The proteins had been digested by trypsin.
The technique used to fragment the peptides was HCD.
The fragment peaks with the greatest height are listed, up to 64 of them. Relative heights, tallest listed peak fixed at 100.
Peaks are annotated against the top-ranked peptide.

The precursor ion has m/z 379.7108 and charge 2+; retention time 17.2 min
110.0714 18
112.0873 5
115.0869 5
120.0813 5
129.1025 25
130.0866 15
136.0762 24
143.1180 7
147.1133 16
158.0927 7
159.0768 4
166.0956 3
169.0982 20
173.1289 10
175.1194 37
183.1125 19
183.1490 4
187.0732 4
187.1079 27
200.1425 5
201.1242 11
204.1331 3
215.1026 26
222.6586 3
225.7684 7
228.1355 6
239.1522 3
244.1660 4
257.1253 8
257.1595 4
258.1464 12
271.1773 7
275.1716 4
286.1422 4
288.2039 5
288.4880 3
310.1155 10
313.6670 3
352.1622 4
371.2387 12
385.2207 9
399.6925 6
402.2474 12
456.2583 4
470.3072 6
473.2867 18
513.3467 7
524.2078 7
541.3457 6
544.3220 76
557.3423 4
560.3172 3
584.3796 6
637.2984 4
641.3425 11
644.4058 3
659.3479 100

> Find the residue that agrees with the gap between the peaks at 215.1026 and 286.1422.
The residue mass of alanine (A) is 71.0371, which matches the gap of 71.0396.

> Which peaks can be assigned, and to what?
y1 +R at 175.12 | y2 +I at 288.20 | y3 +N at 402.25 | y4 +A at 473.29 | y5 +A at 544.32 | y6 +D at 659.35 | b2 +VD at 215.10 | b3 +A at 286.14 | y1-NH3 at 158.09 | y2-NH3 at 271.18 | y3-NH3 at 385.22 | y4-NH3 at 456.26 | y6-H2O at 641.34 | a2 at 187.11 | a3 at 258.15 | int DA-CO at 159.08 | int DA at 187.07 | int NI at 228.14 | int AAN at 257.13 | immonium R-NH3 at 112.09

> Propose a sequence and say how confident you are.
1) VDAANIR | high, 98%

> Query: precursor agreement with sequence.
Compared with the calculated m/z (379.7114), the error amounts to -1.6 ppm.

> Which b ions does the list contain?
b2 and b3.

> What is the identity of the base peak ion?
The ion observed at m/z 659.3479 is y6. It represents the last 6 residues (DAANIR), charge 1+.